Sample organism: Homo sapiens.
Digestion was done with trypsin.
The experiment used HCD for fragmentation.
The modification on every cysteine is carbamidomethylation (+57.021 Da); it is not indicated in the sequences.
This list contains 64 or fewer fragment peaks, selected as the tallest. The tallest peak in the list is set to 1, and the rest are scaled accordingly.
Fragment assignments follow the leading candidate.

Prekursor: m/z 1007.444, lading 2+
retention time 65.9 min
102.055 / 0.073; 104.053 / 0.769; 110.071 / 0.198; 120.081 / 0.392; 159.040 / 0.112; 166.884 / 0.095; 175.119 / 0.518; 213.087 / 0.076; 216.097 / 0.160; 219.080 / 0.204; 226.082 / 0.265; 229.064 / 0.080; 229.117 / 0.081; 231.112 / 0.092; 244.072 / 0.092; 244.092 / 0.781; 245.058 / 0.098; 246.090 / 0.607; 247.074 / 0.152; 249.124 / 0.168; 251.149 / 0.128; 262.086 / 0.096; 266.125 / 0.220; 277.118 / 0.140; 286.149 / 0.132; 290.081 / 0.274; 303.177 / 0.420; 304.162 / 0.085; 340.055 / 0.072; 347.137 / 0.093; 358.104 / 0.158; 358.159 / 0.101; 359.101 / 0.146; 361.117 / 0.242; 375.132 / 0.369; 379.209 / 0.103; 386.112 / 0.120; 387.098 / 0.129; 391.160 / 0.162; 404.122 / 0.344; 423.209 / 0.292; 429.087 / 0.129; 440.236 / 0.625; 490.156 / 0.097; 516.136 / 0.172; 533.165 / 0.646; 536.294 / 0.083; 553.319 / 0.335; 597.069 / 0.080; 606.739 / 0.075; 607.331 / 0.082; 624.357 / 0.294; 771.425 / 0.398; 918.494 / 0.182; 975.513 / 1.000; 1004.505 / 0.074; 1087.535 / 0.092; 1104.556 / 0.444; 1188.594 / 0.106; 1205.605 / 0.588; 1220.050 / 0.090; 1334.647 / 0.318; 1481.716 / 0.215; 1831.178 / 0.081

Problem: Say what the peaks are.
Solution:
102.055 → E immonium
104.053 → M immonium
110.071 → H immonium
120.081 → F immonium
159.040 → b1
175.119 → y1
216.097 → int. NE-CO
226.082 → int. NE-H2O
244.092 → int. NE
246.090 → int. MN
249.124 → int. EF-CO
251.149 → int. LH
262.086 → a2
266.125 → int. HQ
277.118 → int. EF
286.149 → y2-NH3
290.081 → b2
303.177 → y2
375.132 → int. MNE
379.209 → int. LHQ
386.112 → b3-H2O
387.098 → b3-NH3
391.160 → int. NEF
404.122 → b3
423.209 → y3-NH3
440.236 → y3
516.136 → b4-NH3
533.165 → b4
536.294 → y4-NH3
553.319 → y4
607.331 → y5-NH3
624.357 → y5
771.425 → y6
918.494 → y7
975.513 → y8
1087.535 → y9-NH3
1104.556 → y9
1205.605 → y10
1334.647 → y11
1481.716 → y12

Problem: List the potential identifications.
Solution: {"(+43.01)-DMNEFETEGFFALHQR": 0.99}